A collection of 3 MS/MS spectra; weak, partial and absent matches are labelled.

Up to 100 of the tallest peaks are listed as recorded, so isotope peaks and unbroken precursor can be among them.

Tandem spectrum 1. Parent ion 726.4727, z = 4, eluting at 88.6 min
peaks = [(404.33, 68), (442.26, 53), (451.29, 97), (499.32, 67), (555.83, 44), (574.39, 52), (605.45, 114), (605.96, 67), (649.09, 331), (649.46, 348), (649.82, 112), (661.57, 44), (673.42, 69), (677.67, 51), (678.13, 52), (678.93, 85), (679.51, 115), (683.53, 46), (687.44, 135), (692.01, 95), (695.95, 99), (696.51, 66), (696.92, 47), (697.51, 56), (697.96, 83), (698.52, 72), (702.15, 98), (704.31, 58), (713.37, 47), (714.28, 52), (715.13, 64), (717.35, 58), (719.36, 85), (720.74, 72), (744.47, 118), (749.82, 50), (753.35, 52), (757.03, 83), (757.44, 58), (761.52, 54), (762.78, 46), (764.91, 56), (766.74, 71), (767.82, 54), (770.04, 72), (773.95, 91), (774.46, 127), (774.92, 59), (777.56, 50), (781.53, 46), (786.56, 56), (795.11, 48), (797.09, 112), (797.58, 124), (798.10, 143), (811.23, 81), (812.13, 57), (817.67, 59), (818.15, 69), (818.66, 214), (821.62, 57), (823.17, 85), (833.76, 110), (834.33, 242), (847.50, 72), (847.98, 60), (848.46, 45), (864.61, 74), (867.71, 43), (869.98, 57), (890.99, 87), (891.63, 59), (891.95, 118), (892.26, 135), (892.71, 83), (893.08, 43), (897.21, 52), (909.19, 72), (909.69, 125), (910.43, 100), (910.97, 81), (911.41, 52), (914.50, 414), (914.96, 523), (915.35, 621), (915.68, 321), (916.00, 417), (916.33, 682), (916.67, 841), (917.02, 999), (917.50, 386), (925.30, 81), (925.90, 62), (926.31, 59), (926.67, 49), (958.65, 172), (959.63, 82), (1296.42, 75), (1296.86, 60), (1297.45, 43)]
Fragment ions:
  404.33 b1
  451.29 y1
  574.39 b3
  605.45 y5^2
  649.46 y9^3
  673.42 b4
  678.93 y6^2
  695.95 b8^2
  744.47 b5
  757.03 y8^2
  774.46 b10^2
  897.21 b12^2
  958.65 b7
  959.63 b7+i
Top candidate: [+304.2071]-VGLVAVDK[+304.2071]GVFVLNK[+304.2071]K[+304.2071]
Probability correct: 0.90
Formula: C111[13C]28H236N24[15N]8O32
Theoretical neutral mass: 2901.8526 Da
Intensity explained: 12%
Order not shown by the fragments: G2-L3, V6-D7, G9-V10, L13-K15

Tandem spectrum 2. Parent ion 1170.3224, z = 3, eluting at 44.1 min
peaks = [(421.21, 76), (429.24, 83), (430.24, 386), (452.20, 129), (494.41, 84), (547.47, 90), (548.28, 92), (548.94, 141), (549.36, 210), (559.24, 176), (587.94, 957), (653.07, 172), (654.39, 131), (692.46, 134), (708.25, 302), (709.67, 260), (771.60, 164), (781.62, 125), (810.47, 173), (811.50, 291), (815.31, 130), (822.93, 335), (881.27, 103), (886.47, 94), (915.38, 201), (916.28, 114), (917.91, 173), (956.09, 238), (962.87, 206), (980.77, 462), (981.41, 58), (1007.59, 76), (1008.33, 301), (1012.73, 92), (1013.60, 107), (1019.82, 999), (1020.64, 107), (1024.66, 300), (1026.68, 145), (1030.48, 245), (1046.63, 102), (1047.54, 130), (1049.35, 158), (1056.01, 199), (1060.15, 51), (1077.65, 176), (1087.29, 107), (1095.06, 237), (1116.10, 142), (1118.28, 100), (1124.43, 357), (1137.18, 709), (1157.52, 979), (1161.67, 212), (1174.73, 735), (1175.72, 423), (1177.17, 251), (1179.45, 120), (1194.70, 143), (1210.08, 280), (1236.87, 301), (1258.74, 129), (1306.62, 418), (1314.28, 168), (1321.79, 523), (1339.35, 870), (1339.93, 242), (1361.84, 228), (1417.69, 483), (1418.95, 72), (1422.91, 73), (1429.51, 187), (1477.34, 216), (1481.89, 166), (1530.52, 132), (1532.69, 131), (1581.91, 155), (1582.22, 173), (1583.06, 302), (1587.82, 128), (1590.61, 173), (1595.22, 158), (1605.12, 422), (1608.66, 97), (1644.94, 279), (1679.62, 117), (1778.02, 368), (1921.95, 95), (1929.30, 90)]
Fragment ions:
  548.28 y2
  587.94 y5^2
  822.93 b13^2
  915.38 b15^2
  980.77 y3
  981.41 y13-18^2
  1007.59 b6
  1046.63 y14^2
  1077.65 y4
  1157.52 b8-18
  1174.73 y5
  1175.72 y5+i
  1321.79 y6
  1417.69 b10
  1582.22 y8
  1587.82 b12
  1644.94 b13
Top candidate: [+304.2071]-STC[+57.0215]PPC[+57.0215]PAELLGGPSVFLFPPK[+304.2071]PK[+304.2071]
Probability correct: 0.99
Formula: C144[13C]21H261N31[15N]6O41S2
Theoretical neutral mass: 3507.9444 Da
Intensity explained: 29%
Order not shown by the fragments: S1-C6, P7-L10, L11-G12, P14-S15, F17-L18, P23-K24

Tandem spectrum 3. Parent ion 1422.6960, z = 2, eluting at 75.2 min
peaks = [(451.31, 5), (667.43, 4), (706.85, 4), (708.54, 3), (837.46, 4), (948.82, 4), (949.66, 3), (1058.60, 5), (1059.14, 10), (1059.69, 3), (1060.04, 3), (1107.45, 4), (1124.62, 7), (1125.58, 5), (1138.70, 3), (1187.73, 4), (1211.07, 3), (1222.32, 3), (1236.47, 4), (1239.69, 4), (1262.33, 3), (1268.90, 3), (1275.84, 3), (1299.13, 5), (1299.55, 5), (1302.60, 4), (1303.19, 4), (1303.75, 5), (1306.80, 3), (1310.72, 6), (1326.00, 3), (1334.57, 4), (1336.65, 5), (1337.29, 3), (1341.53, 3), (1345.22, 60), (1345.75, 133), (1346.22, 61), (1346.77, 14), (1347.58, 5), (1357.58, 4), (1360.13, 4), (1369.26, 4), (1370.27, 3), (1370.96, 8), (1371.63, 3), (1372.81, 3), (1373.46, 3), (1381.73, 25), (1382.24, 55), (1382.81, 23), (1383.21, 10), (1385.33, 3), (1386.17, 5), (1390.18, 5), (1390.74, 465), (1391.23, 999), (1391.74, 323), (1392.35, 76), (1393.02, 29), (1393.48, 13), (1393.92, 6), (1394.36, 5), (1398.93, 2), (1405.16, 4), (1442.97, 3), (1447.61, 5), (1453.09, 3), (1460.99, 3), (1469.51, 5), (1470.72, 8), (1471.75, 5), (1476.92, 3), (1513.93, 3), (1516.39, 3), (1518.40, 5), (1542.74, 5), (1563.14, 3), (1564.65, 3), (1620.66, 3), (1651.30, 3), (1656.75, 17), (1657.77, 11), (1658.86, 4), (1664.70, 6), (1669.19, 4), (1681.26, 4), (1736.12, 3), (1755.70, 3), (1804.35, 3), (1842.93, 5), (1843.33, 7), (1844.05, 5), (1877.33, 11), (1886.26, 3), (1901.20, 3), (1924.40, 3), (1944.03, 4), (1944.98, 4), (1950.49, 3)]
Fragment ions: no assignments
Top candidate: [+304.2071]-AFNAETFTFHADM[+15.9949]C[+57.0215]TLSEK[+304.2071]
Probability correct: 0.60

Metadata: This sample is of Macaca mulatta origin. Enzymatic digestion was performed using trypsin. The measurements were made on Orbitrap Fusion. Fragment masses are of low resolution, good to about 0.5 m/z.